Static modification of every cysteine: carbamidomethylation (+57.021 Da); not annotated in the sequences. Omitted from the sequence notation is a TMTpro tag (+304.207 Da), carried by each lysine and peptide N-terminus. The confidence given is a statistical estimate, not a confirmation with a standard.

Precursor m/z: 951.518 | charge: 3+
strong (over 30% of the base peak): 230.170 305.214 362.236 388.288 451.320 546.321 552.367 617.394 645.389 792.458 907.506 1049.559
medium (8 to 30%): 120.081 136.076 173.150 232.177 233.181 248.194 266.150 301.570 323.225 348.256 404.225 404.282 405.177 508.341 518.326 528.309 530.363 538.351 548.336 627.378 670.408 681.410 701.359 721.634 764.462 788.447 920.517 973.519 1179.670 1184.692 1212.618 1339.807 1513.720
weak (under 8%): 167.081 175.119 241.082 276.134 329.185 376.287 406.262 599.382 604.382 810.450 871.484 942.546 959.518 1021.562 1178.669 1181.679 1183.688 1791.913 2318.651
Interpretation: GPSVFQEYWDKPEETK
Conf.: 99%
Modifications: only the fixed ones | Elemental formula: C113[13C]21H201N23[15N]6O38 | Calculated mass: 2851.5214 Da | Bonds covered: 13 of 15 | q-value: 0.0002 | Protein match: Acyl-CoA synthetase family member 3 (Acsf3, D3ZUX7) | Taxon: Rattus norvegicus | Neutral mass: 2851.532 Da | Order not shown by the fragments: P2-S3, W9-D10
Annotated peaks:
ion	m/z
F immonium	120.081
Y immonium	136.076
int. FQ	276.134
tag ion	305.214
b1	362.236
int. FQE	405.177
y1	451.320
a3	518.326
b3-H2O	528.309
int. KP	530.363
b3	546.321
int. DK	548.336
y2	552.367
a4	617.394
b4-H2O	627.378
b4	645.389
y6 2+	670.408
y3	681.410
a5	764.462
int. KPEE	788.447
b5	792.458
y4	810.450
y5	907.506
b6	920.517
b11 2+	973.519
a7	1021.562
b7	1049.559
b8	1212.618
y6	1339.807
b10	1513.720

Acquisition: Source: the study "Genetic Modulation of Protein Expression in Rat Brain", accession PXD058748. The sample material stems from Rattus norvegicus. Proteins were digested with trypsin. The fragmentation method was HCD, and the measurements were made on Orbitrap Fusion.